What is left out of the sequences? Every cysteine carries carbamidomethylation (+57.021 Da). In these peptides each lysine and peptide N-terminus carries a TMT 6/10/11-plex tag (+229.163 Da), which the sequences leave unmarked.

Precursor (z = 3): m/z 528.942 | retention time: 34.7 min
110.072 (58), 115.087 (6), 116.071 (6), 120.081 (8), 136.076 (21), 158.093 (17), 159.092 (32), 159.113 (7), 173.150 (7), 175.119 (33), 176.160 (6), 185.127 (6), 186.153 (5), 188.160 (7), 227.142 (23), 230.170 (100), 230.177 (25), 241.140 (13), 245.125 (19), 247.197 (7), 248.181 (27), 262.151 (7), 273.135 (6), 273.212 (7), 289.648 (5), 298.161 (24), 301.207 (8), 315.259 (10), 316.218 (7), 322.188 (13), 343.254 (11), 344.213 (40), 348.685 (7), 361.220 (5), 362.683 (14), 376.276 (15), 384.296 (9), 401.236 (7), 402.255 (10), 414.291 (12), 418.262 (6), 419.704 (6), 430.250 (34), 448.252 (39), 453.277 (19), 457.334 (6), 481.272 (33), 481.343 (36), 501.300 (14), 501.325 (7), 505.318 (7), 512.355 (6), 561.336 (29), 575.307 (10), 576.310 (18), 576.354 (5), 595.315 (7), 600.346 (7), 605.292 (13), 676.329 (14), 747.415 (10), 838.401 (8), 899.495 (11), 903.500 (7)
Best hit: NHNENWLSVSR
Conf.: 99%
Modifications: only the fixed ones; Formula: C65[13C]4H106N21[15N]O21; Monoisotopic mass: 1583.8007 Da; Share of listed intensity explained: 52%; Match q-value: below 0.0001; Species: Homo sapiens; Neutral mass: 1583.804 Da; Order not shown by the fragments: none
Peak annotations:
230.17 intact tag
110.07 imm. H
344.21 b1
448.25 y4
481.27 b2
175.12 y1
159.09 imm. W
561.34 y5
298.16 b3++
453.28 a2
245.13 y2-NH3
158.09 y1-NH3
362.68 b4++
241.14 b2++
747.42 y6
838.40 b5
595.32 b3
316.22 a1
262.15 y2
419.70 b5++
289.65 b3-NH3++
361.22 y3

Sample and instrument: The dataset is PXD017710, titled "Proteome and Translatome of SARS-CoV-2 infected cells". The sample was sourced from Homo sapiens. The sample: run type: fraction series; material: cells; fraction: 4. The digest was prepared with trypsin. Fragmentation: HCD; instrument: Q Exactive HF.